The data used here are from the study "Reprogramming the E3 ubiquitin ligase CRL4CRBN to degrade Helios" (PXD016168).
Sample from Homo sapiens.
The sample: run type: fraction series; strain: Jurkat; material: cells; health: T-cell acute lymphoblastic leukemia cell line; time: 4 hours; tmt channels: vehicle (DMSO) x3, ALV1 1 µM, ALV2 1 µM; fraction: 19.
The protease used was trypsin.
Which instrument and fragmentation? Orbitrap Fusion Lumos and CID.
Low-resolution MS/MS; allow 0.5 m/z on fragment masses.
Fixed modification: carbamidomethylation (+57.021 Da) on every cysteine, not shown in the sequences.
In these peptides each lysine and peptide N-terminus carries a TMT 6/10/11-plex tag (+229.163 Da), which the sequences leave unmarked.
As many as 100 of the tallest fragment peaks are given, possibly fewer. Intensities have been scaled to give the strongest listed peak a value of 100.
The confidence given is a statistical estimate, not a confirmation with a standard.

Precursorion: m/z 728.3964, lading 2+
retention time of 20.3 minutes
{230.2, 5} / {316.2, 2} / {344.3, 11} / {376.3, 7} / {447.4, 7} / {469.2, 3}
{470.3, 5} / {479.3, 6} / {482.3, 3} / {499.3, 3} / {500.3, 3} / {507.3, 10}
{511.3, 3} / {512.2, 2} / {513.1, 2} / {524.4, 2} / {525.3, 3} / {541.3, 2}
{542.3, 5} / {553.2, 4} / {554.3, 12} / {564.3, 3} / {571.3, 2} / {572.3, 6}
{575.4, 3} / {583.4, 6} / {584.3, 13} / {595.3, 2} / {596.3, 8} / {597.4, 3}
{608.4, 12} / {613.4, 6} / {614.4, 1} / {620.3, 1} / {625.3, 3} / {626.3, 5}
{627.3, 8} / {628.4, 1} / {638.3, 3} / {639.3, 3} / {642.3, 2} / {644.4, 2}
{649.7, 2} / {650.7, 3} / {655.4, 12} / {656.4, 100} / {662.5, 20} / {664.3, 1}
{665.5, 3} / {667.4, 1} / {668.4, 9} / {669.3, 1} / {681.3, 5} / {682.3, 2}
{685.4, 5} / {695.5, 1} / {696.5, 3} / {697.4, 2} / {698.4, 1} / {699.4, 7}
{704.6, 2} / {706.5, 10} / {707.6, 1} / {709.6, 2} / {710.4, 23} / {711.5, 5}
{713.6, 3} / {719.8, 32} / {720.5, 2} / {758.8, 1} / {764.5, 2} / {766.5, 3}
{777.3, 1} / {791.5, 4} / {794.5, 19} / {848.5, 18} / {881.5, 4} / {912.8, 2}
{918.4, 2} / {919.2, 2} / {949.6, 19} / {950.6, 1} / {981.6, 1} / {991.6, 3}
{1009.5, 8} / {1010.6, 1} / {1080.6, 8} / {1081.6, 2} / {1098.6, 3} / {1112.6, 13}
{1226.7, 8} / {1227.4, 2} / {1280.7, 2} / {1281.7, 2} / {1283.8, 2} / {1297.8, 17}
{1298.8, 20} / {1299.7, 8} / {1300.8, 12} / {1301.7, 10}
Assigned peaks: y1 376.3, y2 447.4, y3 575.4, y4 662.5, y5 791.5, y6 848.5, y7 949.6, y8 1112.6, b1 344.3, b2 507.3, b3 608.4, b4 665.5, b5 794.5, b6 881.5, b7 1009.5, b8 1080.6, b7-H2O 991.6, a2 479.3, a5 766.5, prec-H2O++ 719.8, y7 iso1 950.6, b7 iso1 1010.6, b8 iso1 1081.6
What it could be: {"NYTGESQAK": "99%"}
Molecular formula: C57[13C]8H104N14[15N]2O21
Calculated monoisotopic mass: 1454.7771 Da
Protein match: Coiled-coil domain-containing protein 117 (CCDC117, Q8IWD4)
Residues: 230-238
Protein's organism: Homo sapiens
Observed mass: 1454.778 Da
Order taken from the database: none